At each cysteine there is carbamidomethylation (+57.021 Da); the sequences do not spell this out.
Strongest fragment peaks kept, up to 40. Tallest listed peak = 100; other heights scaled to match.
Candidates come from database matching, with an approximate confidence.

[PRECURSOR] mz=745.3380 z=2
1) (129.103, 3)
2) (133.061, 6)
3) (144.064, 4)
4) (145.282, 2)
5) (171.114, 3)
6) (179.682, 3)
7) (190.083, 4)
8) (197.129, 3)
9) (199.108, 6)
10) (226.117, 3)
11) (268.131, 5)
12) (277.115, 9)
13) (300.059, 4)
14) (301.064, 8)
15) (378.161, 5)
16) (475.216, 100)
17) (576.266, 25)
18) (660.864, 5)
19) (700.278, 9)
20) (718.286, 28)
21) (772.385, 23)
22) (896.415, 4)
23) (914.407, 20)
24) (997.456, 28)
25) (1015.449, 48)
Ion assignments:
| m/z | ion |
|---|---|
| 133.06 | y2 |
| 171.11 | internal-TP-CO |
| 190.08 | y3 |
| 197.13 | internal-PV |
| 199.11 | internal-TP |
| 277.12 | y4 |
| 378.16 | y5 |
| 475.22 | y6 |
| 576.27 | y7 |
| 700.28 | b6-H2O |
| 718.29 | b6 |
| 772.39 | y9 |
| 896.42 | b8-H2O |
| 914.41 | b8 |
| 997.46 | b9-H2O |
| 1015.45 | b9 |
Candidates, best first: {"ESDKEEPVTPTSGGG": "very high"}
Theoretical neutral mass: 1488.6580 Da
Mass error: +2.3 ppm
Cleavages seen: 7 of 14
Protein's organism: Homo sapiens
Measured neutral mass: 1488.661 Da
Residues the ladder does not order: E1-E6, P7-V8

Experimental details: The sample comes from Homo sapiens. The technique used to fragment the peptides was HCD.